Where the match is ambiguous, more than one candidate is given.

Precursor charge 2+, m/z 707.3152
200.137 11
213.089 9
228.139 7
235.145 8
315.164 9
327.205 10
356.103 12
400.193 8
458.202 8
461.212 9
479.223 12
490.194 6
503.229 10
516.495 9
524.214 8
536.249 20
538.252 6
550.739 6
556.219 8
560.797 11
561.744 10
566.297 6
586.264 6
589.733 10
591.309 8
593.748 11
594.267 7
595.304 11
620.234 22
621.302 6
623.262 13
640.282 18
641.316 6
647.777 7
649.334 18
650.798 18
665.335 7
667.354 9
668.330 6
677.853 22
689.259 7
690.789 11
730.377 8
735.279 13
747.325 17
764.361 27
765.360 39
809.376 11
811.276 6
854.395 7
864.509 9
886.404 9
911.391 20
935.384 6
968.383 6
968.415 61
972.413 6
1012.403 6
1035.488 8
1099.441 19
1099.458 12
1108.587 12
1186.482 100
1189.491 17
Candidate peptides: {"NLSMGM[Oxidation]N[Deamidated]LGNMSK": "99%"}
Modifications: oxidation on M6 and deamidation on N7
Chemical formula: C55H96N16O21S3
Calculated monoisotopic mass: 1412.6098 Da
Precursor error: +4.3 ppm
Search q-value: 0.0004
Measured neutral mass: 1412.616 Da
Residues whose order the peaks leave open: N1-L2, N10-K13
Peaks accounted for: a2 (200.14), b3 (315.16), y4-H2O (461.21), y4 (479.22), b5 (503.23), y5 (536.25), b6-CH4SO (586.26), y11^2+ (593.75), y6 (649.33), y7-NH3 (747.33), y7 (764.36), y8 (911.39), b9 (935.38), y9 (968.42), y10 (1099.46), y11 (1186.48)

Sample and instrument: The analysed material came from Arabidopsis thaliana. Sample details: material: flower buds; genotype: pPCNA1-PCNA1-TagRFP expressing; treatment: pull-down with RFP-Trap; extract: formaldehyde cross-linked RFP-Trap immunoprecipitate. Enzyme used for proteolysis: trypsin. The experiment used timsTOF Pro 2 as its mass spectrometer.